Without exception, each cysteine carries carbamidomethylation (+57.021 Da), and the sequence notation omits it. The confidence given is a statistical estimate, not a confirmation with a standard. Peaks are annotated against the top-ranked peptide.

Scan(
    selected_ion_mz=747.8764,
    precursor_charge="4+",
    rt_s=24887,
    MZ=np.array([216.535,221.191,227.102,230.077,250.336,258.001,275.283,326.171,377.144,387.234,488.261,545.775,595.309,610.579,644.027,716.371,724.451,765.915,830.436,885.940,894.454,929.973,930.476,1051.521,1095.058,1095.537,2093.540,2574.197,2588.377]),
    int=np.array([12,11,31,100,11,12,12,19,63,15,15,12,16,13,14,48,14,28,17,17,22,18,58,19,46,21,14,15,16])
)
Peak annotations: y6^2 387.23 | y8^2 +SD 488.26 | y9^2 +D 545.78 | y10^2 +V 595.31 | y12^2 +IE 716.37 | y13^2 +V 765.92 | y14^2 +E 830.44 | y15^2 +Q 894.45 | y16^2 +A 929.97 | b2 +DN 230.08 | b3 +F 377.14 | y15-NH3^2 885.94 | int. PE 227.10 | int. VPE 326.17
Best match: DNFVPEVSELAQEVIEVDSDTRDLLR
Probability correct: 90%
Competing matches: none close
Modified residues: none | Elemental formula: C128H206N34O48 | Calculated monoisotopic mass: 2987.4724 Da | Error: +1.4 ppm | Intensity explained: 59% | Cleavages seen: 11 of 25 | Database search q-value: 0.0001 | Order not shown by the fragments: D1-N2, V4-L10, I15-E16, S19-D20, T21-R26

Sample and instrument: The sample was prepared from Trichoplax sp. H2. Sample details: material: whole animals. Proteolysis was carried out with trypsin. Fragmentation was carried out by HCD, with Q Exactive as the instrument.